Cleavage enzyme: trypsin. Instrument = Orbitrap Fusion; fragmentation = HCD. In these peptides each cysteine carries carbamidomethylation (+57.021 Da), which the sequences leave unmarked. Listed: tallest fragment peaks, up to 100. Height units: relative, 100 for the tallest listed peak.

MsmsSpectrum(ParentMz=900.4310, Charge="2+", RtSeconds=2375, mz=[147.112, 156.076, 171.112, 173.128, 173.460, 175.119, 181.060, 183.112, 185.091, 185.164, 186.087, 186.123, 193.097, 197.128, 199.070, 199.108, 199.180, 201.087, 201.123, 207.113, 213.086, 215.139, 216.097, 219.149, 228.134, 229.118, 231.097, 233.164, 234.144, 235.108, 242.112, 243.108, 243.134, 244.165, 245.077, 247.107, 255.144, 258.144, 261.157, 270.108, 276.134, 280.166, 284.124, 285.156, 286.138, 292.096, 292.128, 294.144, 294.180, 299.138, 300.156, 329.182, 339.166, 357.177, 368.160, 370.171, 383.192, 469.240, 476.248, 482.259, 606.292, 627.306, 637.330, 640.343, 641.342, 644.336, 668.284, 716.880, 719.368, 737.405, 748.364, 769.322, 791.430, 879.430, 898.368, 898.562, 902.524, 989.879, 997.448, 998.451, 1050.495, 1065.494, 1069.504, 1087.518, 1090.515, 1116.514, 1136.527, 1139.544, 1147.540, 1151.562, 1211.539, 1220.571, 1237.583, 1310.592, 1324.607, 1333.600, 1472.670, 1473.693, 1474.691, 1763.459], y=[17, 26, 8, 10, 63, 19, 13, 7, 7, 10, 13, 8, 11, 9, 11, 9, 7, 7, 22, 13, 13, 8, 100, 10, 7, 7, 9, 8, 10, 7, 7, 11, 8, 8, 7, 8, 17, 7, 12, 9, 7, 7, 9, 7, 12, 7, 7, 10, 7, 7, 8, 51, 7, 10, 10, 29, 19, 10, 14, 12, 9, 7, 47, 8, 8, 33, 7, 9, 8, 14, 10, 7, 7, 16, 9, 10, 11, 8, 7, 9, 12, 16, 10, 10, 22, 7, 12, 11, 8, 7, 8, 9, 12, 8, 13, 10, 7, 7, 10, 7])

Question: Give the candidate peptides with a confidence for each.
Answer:
* SQIFSTAADNQPAVDVH, firm, 99%

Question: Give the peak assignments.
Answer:
156.08 y1 +H
255.14 y2 +V
370.17 y3 +D
469.24 y4 +V
637.33 y6 +PA
879.43 y8 +NQ
1065.49 y10 +AD
1136.53 y11 +A
1237.58 y12 +T
1324.61 y13 +S
216.10 b2 +SQ
329.18 b3 +I
476.25 b4 +F
748.36 y7-NH3
199.07 b2-NH3
286.14 int. AVD
383.19 int. PAVD
482.26 int. PAVDV